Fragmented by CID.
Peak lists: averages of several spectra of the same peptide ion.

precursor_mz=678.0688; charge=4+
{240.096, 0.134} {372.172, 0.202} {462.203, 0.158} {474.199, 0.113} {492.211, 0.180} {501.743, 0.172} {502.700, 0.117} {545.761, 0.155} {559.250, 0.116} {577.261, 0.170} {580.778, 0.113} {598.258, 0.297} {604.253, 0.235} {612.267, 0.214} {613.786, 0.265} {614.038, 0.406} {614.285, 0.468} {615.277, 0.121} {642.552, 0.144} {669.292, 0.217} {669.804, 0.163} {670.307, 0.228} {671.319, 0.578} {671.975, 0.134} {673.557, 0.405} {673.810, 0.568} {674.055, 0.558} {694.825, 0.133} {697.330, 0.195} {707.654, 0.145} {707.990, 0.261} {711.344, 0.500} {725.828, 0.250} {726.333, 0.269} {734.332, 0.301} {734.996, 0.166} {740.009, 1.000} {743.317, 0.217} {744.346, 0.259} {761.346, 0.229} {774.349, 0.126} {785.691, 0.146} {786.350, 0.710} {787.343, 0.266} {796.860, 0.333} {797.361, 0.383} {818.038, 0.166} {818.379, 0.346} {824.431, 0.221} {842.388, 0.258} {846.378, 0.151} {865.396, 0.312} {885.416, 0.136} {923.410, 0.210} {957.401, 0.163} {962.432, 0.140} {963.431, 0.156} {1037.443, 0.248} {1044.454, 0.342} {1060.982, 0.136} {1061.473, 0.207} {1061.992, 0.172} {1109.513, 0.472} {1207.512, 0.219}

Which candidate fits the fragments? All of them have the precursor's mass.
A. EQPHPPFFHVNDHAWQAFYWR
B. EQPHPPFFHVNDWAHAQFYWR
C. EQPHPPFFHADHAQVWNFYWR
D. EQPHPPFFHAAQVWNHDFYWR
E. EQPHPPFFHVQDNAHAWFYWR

EQPHPPFFHAAQVWNHDFYWR, candidate D. How many b and y ions does each candidate match? 12 for A, 12 for B, 13 for C, 20 for D and 13 for E.

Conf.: confident, 99%
Labelled peaks:
- y4, 671.319
- y5, 786.350
- y6, 923.410
- y6 2+, 462.203
- y7, 1037.443
- y8 2+, 612.267
- y10 2+, 725.828
- y11 2+, 761.346
- y12 2+, 796.860
- y13 2+, 865.396
- y13 3+, 577.261
- y16 2+, 1060.982
- y16 3+, 707.654
- y17 2+, 1109.513
- y17 3+, 740.009
- y18 3+, 785.691
- y19 3+, 818.038
- y19 4+, 613.786
- b4, 492.211
- b9 2+, 559.250
- b16 2+, 962.432
- b2-H2O, 240.096
- b4-H2O, 474.199
- b6-NH3, 669.292
- b8-NH3, 963.431
- b15-NH3 2+, 885.416
- precursor-H2O 4+, 673.557
- precursor-NH3 4+, 673.810
- internal PPFFHA, 697.330
- y19 4+ isotope, 614.038
- y19 4+ 2nd isotope, 614.285
- precursor-NH3 4+ isotope, 674.055
- y16 3+ isotope, 707.990
- y10 2+ isotope, 726.333
- y5 isotope, 787.343
- y12 2+ isotope, 797.361
- y19 3+ isotope, 818.379
- y16 2+ isotope, 1061.473
- y16 2+ 2nd isotope, 1061.992